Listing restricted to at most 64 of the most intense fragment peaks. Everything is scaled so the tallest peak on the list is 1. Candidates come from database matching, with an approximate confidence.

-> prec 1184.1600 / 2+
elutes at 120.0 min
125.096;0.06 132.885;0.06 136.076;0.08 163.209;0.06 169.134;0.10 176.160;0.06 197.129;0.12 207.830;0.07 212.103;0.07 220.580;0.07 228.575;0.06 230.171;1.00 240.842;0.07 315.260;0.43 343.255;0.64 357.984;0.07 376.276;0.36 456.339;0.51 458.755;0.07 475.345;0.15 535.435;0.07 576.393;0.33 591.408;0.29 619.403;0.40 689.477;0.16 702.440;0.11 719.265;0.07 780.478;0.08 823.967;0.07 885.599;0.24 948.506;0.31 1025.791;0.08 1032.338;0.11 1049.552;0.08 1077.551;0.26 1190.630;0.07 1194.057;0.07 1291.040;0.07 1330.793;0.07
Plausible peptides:
  (tmt)-ILYMM(ox)DEINNPVLTVK(tmt), probability 0.65
  (tmt)-ILYM(ox)MDEINNPVLTVK(tmt), probability 0.30
Neutral mass: 2366.305 Da
Ions assigned for the first candidate:
  230.171 whole tag
  343.255 b1
  456.339 b2
  315.260 a1
  619.403 b3
  376.276 y1
  576.393 y3
  948.506 b6-64
  591.408 a3
  1077.551 b7-64
  885.599 y6
  689.477 y4
  475.345 y2
  197.129 int(PV)
  169.134 int(PV-28)
  136.076 imm Y
  1190.630 b8-64
  212.103 int(NP)

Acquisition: Derived from Mus musculus. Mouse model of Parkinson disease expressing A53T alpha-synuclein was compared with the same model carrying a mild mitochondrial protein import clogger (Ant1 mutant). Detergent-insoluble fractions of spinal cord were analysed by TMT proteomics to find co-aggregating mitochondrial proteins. Proteins were digested with trypsin. Which instrument? Orbitrap Fusion Lumos.